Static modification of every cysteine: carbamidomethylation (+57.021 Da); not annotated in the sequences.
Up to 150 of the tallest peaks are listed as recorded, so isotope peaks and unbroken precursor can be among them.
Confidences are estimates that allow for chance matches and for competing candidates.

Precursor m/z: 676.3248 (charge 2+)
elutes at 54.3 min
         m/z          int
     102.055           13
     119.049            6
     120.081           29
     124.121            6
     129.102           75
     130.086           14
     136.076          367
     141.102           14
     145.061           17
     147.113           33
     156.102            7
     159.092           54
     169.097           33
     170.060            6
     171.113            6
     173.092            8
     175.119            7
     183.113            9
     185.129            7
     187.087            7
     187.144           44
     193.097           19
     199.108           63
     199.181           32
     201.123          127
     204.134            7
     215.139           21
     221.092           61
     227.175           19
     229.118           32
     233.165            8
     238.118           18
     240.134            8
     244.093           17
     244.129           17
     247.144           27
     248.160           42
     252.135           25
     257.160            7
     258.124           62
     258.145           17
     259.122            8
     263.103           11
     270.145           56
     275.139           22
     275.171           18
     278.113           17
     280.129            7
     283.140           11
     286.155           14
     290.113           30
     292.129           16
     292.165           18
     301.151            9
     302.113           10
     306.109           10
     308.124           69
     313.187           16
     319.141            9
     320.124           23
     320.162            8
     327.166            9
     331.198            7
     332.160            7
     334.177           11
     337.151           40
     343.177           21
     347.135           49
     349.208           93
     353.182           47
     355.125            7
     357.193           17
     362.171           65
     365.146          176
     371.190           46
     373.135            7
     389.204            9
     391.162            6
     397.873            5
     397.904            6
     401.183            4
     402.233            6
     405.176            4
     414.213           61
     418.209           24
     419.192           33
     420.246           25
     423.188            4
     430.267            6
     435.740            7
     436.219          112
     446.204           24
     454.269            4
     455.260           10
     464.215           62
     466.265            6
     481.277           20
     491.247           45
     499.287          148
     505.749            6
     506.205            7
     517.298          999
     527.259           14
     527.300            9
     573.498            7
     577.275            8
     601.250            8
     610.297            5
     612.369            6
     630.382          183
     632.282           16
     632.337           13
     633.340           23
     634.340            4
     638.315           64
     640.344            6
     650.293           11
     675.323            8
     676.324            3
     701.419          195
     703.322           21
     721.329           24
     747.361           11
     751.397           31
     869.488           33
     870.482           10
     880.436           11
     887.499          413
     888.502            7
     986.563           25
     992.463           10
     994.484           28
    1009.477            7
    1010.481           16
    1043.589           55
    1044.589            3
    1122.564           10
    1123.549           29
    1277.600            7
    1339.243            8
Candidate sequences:
1. DIENEIFSEQK: probable, 90%
Mass error: +3.5 ppm
Bonds covered: 8 of 10
Assigned peaks: immonium E at 102.06, immonium F at 120.08, y1-H2O at 129.10, y1-NH3 at 130.09, y1 at 147.11, a2 at 201.12, b2 at 229.12, y2-H2O at 257.16, y2-NH3 at 258.15, y2 at 275.17, y4 at 491.25, b5 at 601.25, y10-NH3^2+ at 610.30, y5 at 638.32, parent^2+ at 676.32, y6 at 751.40, y7 at 880.44, y8 at 994.48
Probably co-isolated: SGYGVWAIPATTK [z=2] - b2 at 145.06, y2 at 248.16, b3 at 308.12, y3 at 349.21, b4 at 365.15, y4 at 420.25, b5 at 464.22, y5 at 517.30, y6 at 630.38, b6 at 650.29, y7 at 701.42, b7 at 721.33, y8 at 887.50, y9 at 986.56, y10 at 1043.59

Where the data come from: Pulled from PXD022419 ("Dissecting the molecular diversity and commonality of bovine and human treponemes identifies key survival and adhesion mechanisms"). Experimental condition: organism: Treponema phagedenis; material: cell pellet. Digestion enzyme: trypsin. Measurements were performed with Q Exactive as the instrument.